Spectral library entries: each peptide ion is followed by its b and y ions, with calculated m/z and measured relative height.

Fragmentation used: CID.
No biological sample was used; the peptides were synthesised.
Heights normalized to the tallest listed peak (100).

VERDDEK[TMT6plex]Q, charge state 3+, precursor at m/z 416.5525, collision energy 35
```text
147.076 [7] y1,
229.118 [2] b2,
252.671 [2] y2(2+),
308.140 [3] b5(2+),
372.662 [8] b6(2+),
385.219 [8] b3,
500.246 [3] b4,
504.334 [6] y2,
510.270 [13] y6(2+),
551.291 [100] b7(2+),
574.791 [8] y7(2+),
615.273 [2] b5,
744.316 [2] b6
```

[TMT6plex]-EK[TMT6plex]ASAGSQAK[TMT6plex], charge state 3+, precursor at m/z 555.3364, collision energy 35
```text
288.189 [2] y3(2+),
331.705 [10] y4(2+),
359.213 [43] b1,
360.216 [5] y5(2+),
376.276 [75] y1,
394.258 [27] b3(2+),
437.774 [95] b4(2+),
439.251 [8] y7(2+),
447.313 [83] y2,
473.292 [73] b5(2+),
474.769 [10] y8(2+),
501.803 [73] b6(2+),
545.319 [80] b7(2+),
575.371 [30] y3,
609.348 [100] b8(2+),
644.867 [70] b9(2+),
653.398 [40] y9(2+),
662.403 [27] y4,
716.471 [5] b2,
719.425 [55] y5,
787.508 [8] b3,
790.462 [27] y6,
874.540 [8] b4,
877.494 [20] y7,
945.577 [5] b5,
948.531 [10] y8,
1002.598 [5] b6,
1089.630 [2] b7,
1217.689 [2] b8,
1288.726 [5] b9
```

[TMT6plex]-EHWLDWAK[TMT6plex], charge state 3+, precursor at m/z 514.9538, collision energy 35
```text
248.639 [1] b2(2+),
317.200 [2] y3(2+),
341.679 [2] b3(2+),
359.213 [2] b1,
376.276 [44] y1,
398.221 [34] b4(2+),
447.313 [53] y2,
455.735 [100] b5(2+),
496.272 [31] b2,
524.295 [4] y6(2+),
548.774 [18] b6(2+),
584.293 [18] b7(2+),
633.392 [37] y3,
682.351 [10] b3,
748.419 [43] y4,
795.435 [5] b4,
861.503 [5] y5,
910.462 [10] b5
```

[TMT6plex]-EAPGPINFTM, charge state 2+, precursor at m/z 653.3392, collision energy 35
```text
251.106 [15] y2,
359.213 [19] b1,
398.174 [13] y3,
430.250 [100] b2,
512.217 [21] y4,
527.303 [6] b3,
584.324 [13] b4,
625.301 [21] y5,
722.354 [8] y6,
794.461 [60] b6,
876.428 [94] y8,
908.504 [27] b7,
947.466 [15] y9,
1055.572 [42] b8,
1156.620 [2] b9
```

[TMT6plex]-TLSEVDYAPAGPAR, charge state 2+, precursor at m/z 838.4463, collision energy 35
```text
331.218 [8] b1,
343.209 [16] y3,
400.230 [3] y4,
401.714 [2] y8(2+),
444.302 [10] b2,
459.227 [1] y9(2+),
471.267 [3] y5,
508.762 [2] y10(2+),
531.334 [7] b3,
568.320 [21] y6,
573.283 [1] y11(2+),
616.799 [2] y12(2+),
639.357 [10] y7,
660.377 [22] b4,
673.341 [1] y13(2+),
759.445 [17] b5,
802.421 [100] y8,
874.472 [79] b6,
917.448 [15] y9,
1016.516 [18] y10,
1037.535 [13] b7,
1108.572 [28] b8,
1145.559 [7] y11,
1205.625 [1] b9,
1232.591 [17] y12,
1276.662 [3] b10,
1333.684 [28] b11,
1345.675 [13] y13,
1501.774 [7] b13
```

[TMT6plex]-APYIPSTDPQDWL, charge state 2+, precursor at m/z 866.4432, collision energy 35
```text
301.207 [5] b1,
318.181 [1] y2,
433.208 [1] y3,
561.267 [32] y4,
658.320 [11] y5,
674.407 [100] b4,
771.460 [4] b5,
773.346 [8] y6,
959.540 [7] b7,
961.426 [3] y8,
1058.479 [74] y9,
1074.567 [12] b8,
1171.563 [29] y10,
1299.678 [1] b10,
1414.705 [6] b11,
1431.679 [8] y12
```